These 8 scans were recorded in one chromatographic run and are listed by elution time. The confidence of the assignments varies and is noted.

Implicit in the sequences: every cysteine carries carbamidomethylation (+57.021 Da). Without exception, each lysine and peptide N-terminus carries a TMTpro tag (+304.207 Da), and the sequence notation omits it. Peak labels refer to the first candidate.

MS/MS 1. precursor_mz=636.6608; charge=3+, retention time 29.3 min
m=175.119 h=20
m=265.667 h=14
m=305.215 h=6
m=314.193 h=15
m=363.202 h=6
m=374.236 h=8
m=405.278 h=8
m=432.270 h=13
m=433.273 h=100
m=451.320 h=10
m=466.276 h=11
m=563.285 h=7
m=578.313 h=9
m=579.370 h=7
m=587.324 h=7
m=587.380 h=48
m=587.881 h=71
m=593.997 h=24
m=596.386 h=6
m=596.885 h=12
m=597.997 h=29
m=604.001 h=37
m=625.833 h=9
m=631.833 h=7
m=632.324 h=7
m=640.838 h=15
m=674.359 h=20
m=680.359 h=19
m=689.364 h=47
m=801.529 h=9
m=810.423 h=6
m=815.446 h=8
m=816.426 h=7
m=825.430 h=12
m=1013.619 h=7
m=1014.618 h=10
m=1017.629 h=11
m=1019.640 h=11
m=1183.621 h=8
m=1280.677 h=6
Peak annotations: {"y1+": 175.119, "b1+": 433.273, "y2-NH3+": 314.193, "y7-H3PO4+": 815.446, "y11-H3PO4+": 1183.621, "y12-H3PO4+": 1280.677, "y12-H3PO4++": 640.838, "y13-H3PO4++": 689.364, "a1+": 405.278, "p-H3PO4+++": 604.001, "internal PPPA": 363.202, "internal PPPAAE": 563.285, "whole tag": 305.215}
Likeliest peptide: QPPPAAESQSS(+79.97)LRR, 40%; QPPPAAESQS(+79.97)SLRR, 30%; QPPPAAES(+79.97)QSSLRR, 20%

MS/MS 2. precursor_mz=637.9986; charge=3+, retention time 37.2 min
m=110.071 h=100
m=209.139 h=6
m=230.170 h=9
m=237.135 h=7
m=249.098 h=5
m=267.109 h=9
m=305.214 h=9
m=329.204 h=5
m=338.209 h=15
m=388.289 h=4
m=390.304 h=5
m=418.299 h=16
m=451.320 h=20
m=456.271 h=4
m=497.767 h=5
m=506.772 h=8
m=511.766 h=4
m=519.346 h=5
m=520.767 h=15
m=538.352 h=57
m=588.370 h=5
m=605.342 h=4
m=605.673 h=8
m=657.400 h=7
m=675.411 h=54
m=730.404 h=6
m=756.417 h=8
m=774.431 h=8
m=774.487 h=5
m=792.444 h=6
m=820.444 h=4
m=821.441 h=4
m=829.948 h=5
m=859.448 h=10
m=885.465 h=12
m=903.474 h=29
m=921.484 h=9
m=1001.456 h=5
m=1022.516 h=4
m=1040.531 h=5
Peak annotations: {"y1+": 451.320, "y2+": 538.352, "y3+": 675.411, "y3++": 338.209, "y5++": 456.271, "b1+": 418.299, "b2+": 519.346, "b6+": 1001.456, "y3-H2O+": 657.400, "y3-H2O++": 329.204, "b3-H3PO4+": 588.370, "b5-H3PO4+": 774.431, "b6-H3PO4+": 903.474, "b7-H3PO4+": 1040.531, "b7-H3PO4++": 520.767, "a1+": 390.304, "p-H3PO4+++": 605.342, "internal HV-CO": 209.139, "internal HV": 237.135, "internal EH-H2O": 249.098, "internal EH": 267.109, "imm H": 110.071, "whole tag": 305.214, "p-H3PO4+++ iso1": 605.673}
Likeliest peptide: LTS(+79.97)ADEHVHSK, 98%

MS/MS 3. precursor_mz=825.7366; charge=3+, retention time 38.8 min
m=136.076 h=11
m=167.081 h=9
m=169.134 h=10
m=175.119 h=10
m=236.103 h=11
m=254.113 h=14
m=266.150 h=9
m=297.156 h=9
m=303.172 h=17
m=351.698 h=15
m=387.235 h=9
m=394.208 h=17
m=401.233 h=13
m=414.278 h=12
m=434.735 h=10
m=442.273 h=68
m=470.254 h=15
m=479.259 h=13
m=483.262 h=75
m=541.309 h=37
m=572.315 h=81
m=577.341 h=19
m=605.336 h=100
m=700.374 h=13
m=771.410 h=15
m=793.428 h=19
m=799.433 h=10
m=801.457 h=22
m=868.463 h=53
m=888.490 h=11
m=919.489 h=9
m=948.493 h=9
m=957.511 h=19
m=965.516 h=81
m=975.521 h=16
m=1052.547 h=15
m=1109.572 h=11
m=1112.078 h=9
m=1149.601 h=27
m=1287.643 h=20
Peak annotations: {"y1+": 175.119, "y6+": 572.315, "y7+": 700.374, "y8+": 771.410, "y9+": 868.463, "y9++": 434.735, "y10+": 965.516, "y10++": 483.262, "y11+": 1052.547, "y12+": 1149.601, "b1+": 442.273, "b2+": 605.336, "b2++": 303.172, "b3++": 351.698, "b4+": 801.457, "b4++": 401.233, "b5+": 888.490, "b6+": 975.521, "y10-NH3+": 948.493, "b6-H2O+": 957.511, "b6-H2O++": 479.259, "a1+": 414.278, "a2+": 577.341, "internal PPA": 266.150, "internal PAQ": 297.156, "internal PPAQ": 394.208, "imm Y": 136.076}
Likeliest peptide: HYPVSSPSS(+79.97)PSPPAQPGGVSR, 50%; HYPVSS(+79.97)PSSPSPPAQPGGVSR, 35%; HYPVSSPS(+79.97)SPSPPAQPGGVSR, 10%

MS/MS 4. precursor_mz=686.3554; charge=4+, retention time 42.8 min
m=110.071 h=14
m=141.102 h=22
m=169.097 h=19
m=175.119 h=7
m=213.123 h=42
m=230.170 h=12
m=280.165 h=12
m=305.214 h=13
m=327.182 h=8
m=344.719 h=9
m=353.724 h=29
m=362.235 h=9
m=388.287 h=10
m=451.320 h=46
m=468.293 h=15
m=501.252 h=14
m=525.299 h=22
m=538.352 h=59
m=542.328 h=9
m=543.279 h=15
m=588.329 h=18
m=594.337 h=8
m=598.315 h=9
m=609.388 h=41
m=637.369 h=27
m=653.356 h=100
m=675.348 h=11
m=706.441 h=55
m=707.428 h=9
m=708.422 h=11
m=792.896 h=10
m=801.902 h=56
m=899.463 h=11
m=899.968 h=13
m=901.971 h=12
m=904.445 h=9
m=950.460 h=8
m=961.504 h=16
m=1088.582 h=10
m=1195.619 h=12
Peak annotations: {"y1+": 451.320, "y2+": 538.352, "y3+": 609.388, "y4+": 706.441, "y4++": 353.724, "b1+": 362.235, "b2+": 525.299, "b3+": 653.356, "b6+": 961.504, "b8+": 1195.619, "b8++": 598.315, "b10++": 675.348, "y4-H2O++": 344.719, "b13-H3PO4++": 801.902, "internal PA-CO": 141.102, "internal PA": 169.097, "imm H": 110.071, "whole tag": 305.214}
Likeliest peptide: GYQPPNPHPGPSS(+79.97)PPAAPASK, 75%; GYQPPNPHPGPS(+79.97)SPPAAPASK, 25%

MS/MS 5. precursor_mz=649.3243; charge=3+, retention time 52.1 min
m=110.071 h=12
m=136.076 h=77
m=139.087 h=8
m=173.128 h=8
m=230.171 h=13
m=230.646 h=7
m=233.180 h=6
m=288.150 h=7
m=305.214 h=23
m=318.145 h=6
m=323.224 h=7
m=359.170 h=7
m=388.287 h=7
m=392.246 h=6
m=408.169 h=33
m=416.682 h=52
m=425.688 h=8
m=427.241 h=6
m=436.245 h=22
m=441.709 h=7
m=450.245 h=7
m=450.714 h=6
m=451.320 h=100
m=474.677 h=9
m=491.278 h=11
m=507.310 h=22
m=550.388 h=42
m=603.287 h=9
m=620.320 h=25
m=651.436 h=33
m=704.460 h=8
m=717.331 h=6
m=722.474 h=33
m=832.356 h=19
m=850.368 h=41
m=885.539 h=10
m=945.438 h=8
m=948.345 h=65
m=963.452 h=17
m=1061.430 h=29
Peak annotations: {"y1+": 451.320, "y2+": 550.388, "y3+": 651.436, "y4+": 722.474, "y5+": 885.539, "b1+": 392.246, "b5+": 948.345, "b6+": 1061.430, "y4-H2O+": 704.460, "b5-H3PO4+": 850.368, "b6-H3PO4+": 963.452, "imm Y": 136.076, "whole tag": 305.214}
Likeliest peptide: SS(+79.97)CNDLYATVK, 98%

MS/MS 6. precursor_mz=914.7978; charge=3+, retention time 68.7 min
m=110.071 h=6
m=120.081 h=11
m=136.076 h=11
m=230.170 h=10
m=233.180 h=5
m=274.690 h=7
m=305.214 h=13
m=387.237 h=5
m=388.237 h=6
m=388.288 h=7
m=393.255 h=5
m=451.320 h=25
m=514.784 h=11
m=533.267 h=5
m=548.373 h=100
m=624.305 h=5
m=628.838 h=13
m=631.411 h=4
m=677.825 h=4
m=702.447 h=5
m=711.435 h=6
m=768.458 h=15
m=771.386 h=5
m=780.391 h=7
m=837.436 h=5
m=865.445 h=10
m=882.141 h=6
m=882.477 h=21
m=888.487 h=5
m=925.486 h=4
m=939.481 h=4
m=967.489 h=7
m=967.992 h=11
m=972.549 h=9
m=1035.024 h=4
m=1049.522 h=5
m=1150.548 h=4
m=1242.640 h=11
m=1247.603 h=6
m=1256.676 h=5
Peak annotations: {"y1+": 451.320, "y2+": 548.373, "y2++": 274.690, "y3+": 711.435, "y4+": 768.458, "y6+": 972.549, "b9++": 677.825, "b7-H3PO4++": 514.784, "b9-H3PO4+": 1256.676, "b9-H3PO4++": 628.838, "b12-H3PO4++": 780.391, "b14-H3PO4++": 865.445, "b16-H3PO4++": 967.489, "p-H3PO4+++": 882.141, "imm F": 120.081, "imm Y": 136.076, "whole tag": 305.214, "b16-H3PO4++ iso1": 967.992}
Likeliest peptide: PGTWRGS(+79.97)LDESSLGFGYPK, 35%; PGT(+79.97)WRGSLDESSLGFGYPK, 15%

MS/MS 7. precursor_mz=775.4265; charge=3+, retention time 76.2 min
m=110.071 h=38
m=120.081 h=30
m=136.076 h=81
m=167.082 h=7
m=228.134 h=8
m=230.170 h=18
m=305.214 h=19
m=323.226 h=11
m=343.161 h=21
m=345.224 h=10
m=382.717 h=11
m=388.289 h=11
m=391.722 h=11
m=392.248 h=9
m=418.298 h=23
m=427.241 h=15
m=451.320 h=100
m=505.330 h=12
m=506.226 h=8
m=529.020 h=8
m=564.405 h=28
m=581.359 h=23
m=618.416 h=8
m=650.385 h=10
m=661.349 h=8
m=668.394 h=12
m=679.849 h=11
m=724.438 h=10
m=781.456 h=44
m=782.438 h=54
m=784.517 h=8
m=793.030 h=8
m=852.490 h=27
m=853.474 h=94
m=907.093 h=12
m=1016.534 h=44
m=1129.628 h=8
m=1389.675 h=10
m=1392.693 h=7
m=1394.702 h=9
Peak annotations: {"y1+": 451.320, "y2+": 564.405, "y3+": 724.438, "y4+": 781.456, "y5+": 852.490, "b1+": 418.298, "b2+": 581.359, "b3+": 668.394, "b4+": 782.438, "b5+": 853.474, "b6+": 1016.534, "b7+": 1129.628, "y4-NH3++": 382.717, "b3-H2O+": 650.385, "internal LN": 228.134, "internal LND": 343.161, "internal YLND": 506.226, "imm Y": 136.076, "whole tag": 305.214}
Likeliest peptide: LYSNAYLNDLAGCIK as its M+1 isotope, 90%

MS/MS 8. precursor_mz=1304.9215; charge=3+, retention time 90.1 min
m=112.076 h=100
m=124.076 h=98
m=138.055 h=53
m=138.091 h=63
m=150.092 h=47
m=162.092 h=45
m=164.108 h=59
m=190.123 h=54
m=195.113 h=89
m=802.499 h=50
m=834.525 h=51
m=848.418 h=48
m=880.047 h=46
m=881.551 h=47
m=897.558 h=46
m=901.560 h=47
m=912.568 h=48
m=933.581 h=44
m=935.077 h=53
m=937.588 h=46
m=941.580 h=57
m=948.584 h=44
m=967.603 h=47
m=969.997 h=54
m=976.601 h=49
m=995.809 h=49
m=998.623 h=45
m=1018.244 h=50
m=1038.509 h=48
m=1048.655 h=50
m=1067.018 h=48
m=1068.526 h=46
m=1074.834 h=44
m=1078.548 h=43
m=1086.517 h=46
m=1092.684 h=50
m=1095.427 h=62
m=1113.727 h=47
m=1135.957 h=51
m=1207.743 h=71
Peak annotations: {"b17++": 1038.509}
Likeliest peptide: QNSPRM(+15.99)GQPGSGSMPSRSTSHTSDFNPN(+0.98)SGSDQR, 15%; QN(+0.98)SPRM(+15.99)GQPGSGSMPSRSTSHTSDFNPNSGSDQR, 10%; QNSPRM(+15.99)GQPGSGSMPSRSTSHTSDFNPNSGSDQ(+0.98)R, 10%; QNSPRM(+15.99)GQPGSGSMPSRSTSHTSDFNPNSGSDQR as its M+1 isotope, 5%

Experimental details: The biological source of the sample is Homo sapiens. Sample conditions: strain: HEC-50B; material: cells; time: 12 days culture; extract: phosphopeptides (Fe-NTA enrichment); mixed conditions: wild type and MAPK14 knockout, 2D monolayer and 3D spheroid; fraction: 2. Peptides were produced with trypsin as the protease. These are HCD spectra acquired on Orbitrap Exploris 480.